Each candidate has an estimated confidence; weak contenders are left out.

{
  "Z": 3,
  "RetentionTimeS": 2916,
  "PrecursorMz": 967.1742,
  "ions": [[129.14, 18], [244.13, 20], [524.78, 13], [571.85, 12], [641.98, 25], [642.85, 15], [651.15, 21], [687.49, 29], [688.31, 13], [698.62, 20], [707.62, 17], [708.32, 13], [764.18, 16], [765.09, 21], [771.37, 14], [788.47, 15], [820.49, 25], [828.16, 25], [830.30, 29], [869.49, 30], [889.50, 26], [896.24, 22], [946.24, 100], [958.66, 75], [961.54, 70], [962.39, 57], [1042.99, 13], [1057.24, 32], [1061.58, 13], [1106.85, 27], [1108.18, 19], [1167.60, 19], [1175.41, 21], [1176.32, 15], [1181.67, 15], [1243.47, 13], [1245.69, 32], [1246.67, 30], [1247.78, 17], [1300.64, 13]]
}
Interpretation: ALNDHHVLLEGTLLKPNM[Oxidation]VTPGSDSPK - probable
Elemental formula: C126H207N35O41S
Residues the ladder does not order: A1-H6, L8-E10, G11-T12, P16-V19, T20-S25, P26-K27
Fragment annotation:
129.14 → y(1)-H2O
244.13 → y(2)
571.85 → b(10)^2
651.15 → b(12)^2
687.49 → y(7) or y(13)^2
698.62 → b(13)-H2O^2
707.62 → b(13)^2
764.18 → b(14)^2
788.47 → y(8)
828.16 → b(15)^2
869.49 → y(9)-H2O
961.54 → precursor-H2O^3
1057.24 → y(20)^2
1106.85 → y(21)^2
1175.41 → y(22)^2 or b(22)-H2O^2
1181.67 → b(11)-H2O
1245.69 → y(12)
1246.67 → y(12) M+1
1300.64 → b(12)

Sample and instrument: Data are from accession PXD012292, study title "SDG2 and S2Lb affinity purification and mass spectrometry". The sample comes from Arabidopsis thaliana. Sample conditions: material: seedlings; time: 10 days old. Enzyme used for proteolysis: trypsin. MS instrument: Orbitrap Fusion. The fragment scans are low resolution (about ±0.5 m/z).